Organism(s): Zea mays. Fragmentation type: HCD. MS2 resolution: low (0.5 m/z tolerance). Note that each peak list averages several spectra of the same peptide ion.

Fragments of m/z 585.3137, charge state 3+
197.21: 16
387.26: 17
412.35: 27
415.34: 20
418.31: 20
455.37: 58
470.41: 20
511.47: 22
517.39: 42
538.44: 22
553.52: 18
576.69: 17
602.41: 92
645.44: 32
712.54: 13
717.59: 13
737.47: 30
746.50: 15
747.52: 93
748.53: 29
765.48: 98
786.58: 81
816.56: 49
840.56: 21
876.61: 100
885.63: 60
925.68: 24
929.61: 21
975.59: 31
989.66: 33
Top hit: RLGQM[Oxidation]YLESTTGIIR
How sure: 0.90
PTMs: oxidation on M5; Formula: C75H128N22O24S; Matched intensity: 48%
Ion assignments: [(455.37, "b4"), (576.69, "y10++"), (602.41, "b5"), (737.47, "a6"), (747.52, "y7"), (748.53, "y7 M+1"), (765.48, "b6"), (876.61, "y8"), (989.66, "y9")]